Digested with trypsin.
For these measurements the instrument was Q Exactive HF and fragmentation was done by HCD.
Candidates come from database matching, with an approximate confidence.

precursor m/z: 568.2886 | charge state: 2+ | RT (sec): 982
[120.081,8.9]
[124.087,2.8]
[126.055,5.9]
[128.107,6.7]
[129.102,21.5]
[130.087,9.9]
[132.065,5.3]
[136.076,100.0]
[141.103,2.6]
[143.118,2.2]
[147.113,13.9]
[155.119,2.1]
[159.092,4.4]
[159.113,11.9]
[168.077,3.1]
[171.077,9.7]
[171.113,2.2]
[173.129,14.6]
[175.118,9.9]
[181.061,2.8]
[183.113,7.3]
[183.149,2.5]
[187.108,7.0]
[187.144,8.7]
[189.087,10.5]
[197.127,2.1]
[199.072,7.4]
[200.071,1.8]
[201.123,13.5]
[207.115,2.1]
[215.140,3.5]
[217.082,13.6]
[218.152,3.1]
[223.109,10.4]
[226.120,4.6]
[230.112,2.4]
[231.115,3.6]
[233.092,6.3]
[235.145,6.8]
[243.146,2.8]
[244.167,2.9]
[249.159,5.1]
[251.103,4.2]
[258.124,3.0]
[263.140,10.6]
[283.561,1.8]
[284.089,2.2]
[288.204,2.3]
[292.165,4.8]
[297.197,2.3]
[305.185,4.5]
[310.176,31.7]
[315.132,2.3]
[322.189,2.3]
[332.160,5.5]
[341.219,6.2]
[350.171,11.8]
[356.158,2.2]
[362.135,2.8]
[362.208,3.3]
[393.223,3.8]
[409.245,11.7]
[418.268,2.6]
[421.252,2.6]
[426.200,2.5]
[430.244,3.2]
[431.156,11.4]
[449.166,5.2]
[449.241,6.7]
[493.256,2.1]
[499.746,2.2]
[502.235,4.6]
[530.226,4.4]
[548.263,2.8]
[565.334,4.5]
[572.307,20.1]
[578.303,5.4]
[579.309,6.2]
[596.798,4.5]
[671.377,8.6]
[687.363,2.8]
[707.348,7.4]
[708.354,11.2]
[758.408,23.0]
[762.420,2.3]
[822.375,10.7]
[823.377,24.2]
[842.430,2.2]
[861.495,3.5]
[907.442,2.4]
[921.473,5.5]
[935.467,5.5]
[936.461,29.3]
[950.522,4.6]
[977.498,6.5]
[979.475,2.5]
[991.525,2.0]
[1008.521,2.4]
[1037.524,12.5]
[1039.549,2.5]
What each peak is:
* 175.118 = y(1) +R
* 322.189 = y(2) +F
* 393.223 = y(3) +A
* 578.303 = y(5) +NA
* 707.348 = y(6) +E
* 822.375 = y(7) +D
* 935.467 = y(8) +L
* 201.123 = b(2) +VT
* 183.113 = b(2)-H2O
* 173.129 = a(2)
* 120.081 = imm F
ID: VTLDENAAFR
Confidence in the match: good, 90%
Molecular formula: C49H78N14O17
Calculated monoisotopic mass: 1134.5669 Da
Precursor error: -3.8 ppm
Explained intensity: 12%
Backbone bonds with an ion: 7 of 9
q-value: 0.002
Observed mass: 1134.563 Da
Stretches of unproven order: V1-T2, N6-A7